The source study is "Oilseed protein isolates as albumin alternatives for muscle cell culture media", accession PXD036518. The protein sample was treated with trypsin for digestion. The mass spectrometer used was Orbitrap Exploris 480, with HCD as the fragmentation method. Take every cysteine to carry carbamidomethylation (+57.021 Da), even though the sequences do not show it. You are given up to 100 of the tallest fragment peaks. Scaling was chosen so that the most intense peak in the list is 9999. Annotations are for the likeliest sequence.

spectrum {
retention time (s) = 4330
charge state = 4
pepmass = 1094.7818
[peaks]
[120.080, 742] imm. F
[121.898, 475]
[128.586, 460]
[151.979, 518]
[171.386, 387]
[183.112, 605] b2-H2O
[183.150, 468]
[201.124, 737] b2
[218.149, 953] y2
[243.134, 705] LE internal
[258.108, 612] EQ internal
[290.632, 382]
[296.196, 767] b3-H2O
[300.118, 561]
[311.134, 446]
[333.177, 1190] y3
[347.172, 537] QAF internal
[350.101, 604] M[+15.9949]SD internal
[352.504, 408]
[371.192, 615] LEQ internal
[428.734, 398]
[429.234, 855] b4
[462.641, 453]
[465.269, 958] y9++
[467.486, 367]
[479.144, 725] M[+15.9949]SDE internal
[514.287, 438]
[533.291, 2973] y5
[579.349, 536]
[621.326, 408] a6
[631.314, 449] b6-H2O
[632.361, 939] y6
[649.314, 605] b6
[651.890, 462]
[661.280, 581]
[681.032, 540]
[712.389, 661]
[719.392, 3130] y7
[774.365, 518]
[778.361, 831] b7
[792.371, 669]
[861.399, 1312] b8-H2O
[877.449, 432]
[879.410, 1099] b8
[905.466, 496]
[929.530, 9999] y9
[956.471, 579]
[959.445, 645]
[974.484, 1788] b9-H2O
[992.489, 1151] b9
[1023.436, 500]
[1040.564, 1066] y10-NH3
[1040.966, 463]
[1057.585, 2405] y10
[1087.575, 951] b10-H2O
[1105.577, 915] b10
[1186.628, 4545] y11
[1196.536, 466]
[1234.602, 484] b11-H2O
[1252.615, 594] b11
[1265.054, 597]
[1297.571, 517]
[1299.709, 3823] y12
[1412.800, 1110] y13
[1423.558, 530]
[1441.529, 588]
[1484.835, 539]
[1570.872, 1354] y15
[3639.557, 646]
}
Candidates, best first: {"VTIDGYETLIM[+15.9949]SDESTESETEQAFLSAILEQPISVSIDAK": "high"}
Chemical formula: C189H303N43O73S; Monoisotopic mass: 4375.1040 Da; Precursor error: -1.3 ppm; Matched intensity: 76%; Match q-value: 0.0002; Neutral mass: 4375.098 Da